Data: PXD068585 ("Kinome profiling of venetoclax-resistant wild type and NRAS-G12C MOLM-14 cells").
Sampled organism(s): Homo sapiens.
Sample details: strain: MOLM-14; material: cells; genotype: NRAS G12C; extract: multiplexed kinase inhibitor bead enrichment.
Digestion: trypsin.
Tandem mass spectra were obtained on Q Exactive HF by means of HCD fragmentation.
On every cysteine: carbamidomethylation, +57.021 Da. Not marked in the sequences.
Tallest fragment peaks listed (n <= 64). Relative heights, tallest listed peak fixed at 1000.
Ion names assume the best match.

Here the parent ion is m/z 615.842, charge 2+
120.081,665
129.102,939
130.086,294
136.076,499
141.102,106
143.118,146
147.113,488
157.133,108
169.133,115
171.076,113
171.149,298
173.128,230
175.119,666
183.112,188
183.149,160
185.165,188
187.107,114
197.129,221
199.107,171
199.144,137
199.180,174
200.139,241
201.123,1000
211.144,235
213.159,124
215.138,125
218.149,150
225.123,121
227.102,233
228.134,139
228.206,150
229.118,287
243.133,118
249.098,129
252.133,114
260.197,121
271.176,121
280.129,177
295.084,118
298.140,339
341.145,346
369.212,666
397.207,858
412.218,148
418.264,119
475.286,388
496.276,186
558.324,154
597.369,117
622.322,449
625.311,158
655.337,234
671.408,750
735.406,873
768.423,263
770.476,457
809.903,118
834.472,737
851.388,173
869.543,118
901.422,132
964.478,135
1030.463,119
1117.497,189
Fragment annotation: 147.113 = y1, 218.149 = y2, 418.264 = y4, 475.286 = y5, 622.322 = y6, 735.406 = y7, 834.472 = y8, 298.140 = b3, 397.207 = b4, 496.276 = b5, 129.102 = y1-H2O, 130.086 = y1-NH3, 200.139 = y2-H2O, 201.123 = y2-NH3, 558.324 = y6-CH4SO, 671.408 = y7-CH4SO, 770.476 = y8-CH4SO, 869.543 = y9-CH4SO, 280.129 = b3-H2O, 171.076 = a2, 369.212 = a4
Assignment: (-17.03)-QSVVVLM(+15.99)GSLAK
Chance of being right: 0.99
Elemental formula: C54H95N13O17S
Cleavages seen: 8 of 11
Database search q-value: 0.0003
Organism: Homo sapiens
Neutral mass: 1229.669 Da
Residues the ladder does not order: Q1-V3, S9-L10
Probable co-eluting peptide: DLKPSNLLLNTTCDLK, 3+, precursor 615.67. Ions: 229.118 = b2, 260.197 = y2, 655.337 = b6, 768.423 = b7, 851.388 = y7, 964.478 = y8